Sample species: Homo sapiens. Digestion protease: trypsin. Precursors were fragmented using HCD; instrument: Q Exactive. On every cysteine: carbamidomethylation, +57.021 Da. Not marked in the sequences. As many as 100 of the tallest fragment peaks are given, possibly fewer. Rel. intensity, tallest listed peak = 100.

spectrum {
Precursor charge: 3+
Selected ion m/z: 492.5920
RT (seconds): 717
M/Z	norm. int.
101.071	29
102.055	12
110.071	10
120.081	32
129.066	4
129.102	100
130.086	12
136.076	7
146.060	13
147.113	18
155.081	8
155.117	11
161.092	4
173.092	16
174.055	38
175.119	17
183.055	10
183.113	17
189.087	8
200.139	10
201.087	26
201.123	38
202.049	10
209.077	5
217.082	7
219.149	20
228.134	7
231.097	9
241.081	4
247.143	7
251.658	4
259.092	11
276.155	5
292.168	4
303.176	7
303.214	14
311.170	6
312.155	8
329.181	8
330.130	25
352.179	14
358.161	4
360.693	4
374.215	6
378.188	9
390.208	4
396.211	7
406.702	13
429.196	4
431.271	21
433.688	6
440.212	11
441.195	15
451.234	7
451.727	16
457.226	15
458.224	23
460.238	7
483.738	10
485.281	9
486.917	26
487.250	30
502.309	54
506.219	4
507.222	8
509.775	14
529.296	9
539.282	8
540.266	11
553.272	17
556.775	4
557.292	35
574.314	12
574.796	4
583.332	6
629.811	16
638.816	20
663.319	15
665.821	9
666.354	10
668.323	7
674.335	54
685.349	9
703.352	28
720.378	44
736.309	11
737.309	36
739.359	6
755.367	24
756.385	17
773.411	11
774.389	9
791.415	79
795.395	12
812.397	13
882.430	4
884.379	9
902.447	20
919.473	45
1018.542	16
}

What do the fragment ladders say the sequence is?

Precursor neutral mass is 1474.754 Da (m/z 492.5920, charge state 3+).

y series | from C-terminus | start H2O + H+ (19.018):
y1 147.113: +128.095 = K
y2 303.214: +156.101 = R
y3 431.271: +128.057 = Q
y4 502.309: +71.038 = A
y ion 720.378: +218.069 = a gap (could be A + M(+15.99), or M + S, in either order)
y ion 791.415: +71.037 = A
y ion 919.473: +128.058 = Q
y ion 1018.542: +99.069 = V
Mass difference, last y ion to MH+: 457.22 = residues not identified by this step

The b ions, taken from the N-terminus, build up from a proton (1.007):
b2 200.139: +199.132 = a gap (could be A + K, in either order)
b3 329.181: +129.042 = E
b4 458.224: +129.043 = E
b5 557.292: +99.068 = V
b6 685.349: +128.057 = Q
b7 756.385: +71.036 = A

Together the steps give (199.132 Da)EEVQA(218.069 Da)AQRK, with each open stretch written as its mass.

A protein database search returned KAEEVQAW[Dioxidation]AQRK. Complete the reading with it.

The gap of 199.132 is KA, calculated 199.132.
The gap of 218.069 is W[Dioxidation], calculated 218.069.
Total: 1474.753 Da calculated, 1474.754 Da from the precursor.

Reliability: 0.90
Interpreted peaks: 129.102: y1-H2O, 791.415: y6, 502.309: y4, 674.335: y11 2+, 919.473: y7, 720.378: y5, 557.292: b5, 487.250: prec-NH3 3+ isotope, 101.071: imm(Q), 703.352: y5-NH3, 486.917: prec-NH3 3+, 201.087: int AE, 330.130: int AEE, 458.224: b4, 431.271: y3, 638.816: y10 2+, 902.447: y7-NH3, 147.113: y1, 756.385: b7, 183.113: b2-NH3, 173.092: int AE-CO, 1018.542: y8, 451.727: y7-NH3 2+, 629.811: y10-H2O 2+, 441.195: b4-NH3, 303.214: y2, 509.775: y8 2+, 352.179: y5-NH3 2+, 130.086: y1-NH3, 102.055: imm(E), 540.266: b5-NH3, 259.092: int EE, 440.212: b4-H2O, 200.139: b2, 665.821: y11-NH3 2+, 685.349: b6, 485.281: y4-NH3, 529.296: a5, 774.389: y6-NH3, 231.097: int EE-CO, 329.181: b3, 539.282: b5-H2O, 312.155: b3-NH3, 396.211: y6 2+, 460.238: y7 2+, 228.134: int VQ, 668.323: b6-NH3, 739.359: b7-NH3, 311.170: b3-H2O, 429.196: int AEEV, 241.081: int EE-H2O, 251.658: y4 2+, 360.693: y5 2+, 358.161: int EEV